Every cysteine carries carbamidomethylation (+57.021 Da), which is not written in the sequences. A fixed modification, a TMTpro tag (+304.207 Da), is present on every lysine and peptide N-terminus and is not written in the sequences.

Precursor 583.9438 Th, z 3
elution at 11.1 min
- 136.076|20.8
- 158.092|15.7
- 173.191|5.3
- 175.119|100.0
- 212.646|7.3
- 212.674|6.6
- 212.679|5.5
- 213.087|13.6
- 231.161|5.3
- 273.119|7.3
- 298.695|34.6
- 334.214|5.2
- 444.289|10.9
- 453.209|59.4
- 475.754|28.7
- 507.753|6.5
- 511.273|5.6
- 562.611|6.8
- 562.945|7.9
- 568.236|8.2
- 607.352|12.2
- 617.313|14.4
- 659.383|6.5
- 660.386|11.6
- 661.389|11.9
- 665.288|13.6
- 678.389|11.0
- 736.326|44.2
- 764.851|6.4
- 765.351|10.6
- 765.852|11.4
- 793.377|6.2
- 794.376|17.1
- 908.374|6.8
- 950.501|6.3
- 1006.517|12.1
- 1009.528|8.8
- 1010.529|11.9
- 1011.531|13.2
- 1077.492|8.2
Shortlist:
1) RYAM(ox)GDAPDYDR [99%]
Mods: oxidation on M4 | Chemical formula: C68[13C]7H113N19[15N]2O25S | Precursor mass error: -1.0 ppm | Matched intensity: 57% | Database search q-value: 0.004 | Neutral mass: 1748.810 Da | Order not shown by the fragments: Y2-M4, G5-D6, Y10-D11
Peak identities: 175.119 y1, 453.209 y3, 568.236 y4, 665.288 y5, 736.326 y6, 908.374 y8, 231.161 b1 2+, 507.753 b6 2+, 158.092 y1-NH3, 273.119 y2-NH3, 607.352 b2-NH3, 678.389 b3-NH3, 950.501 b6-CH4SO, 562.611 parent-CH4SO 3+, 213.087 internal-PD, 136.076 immonium Y, 562.945 parent-CH4SO 3+ iso1

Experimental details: This one is from Rattus norvegicus. Conditions of this sample: material: whole brain. Protease: trypsin. Acquisition details: instrument Orbitrap Fusion, fragmentation HCD.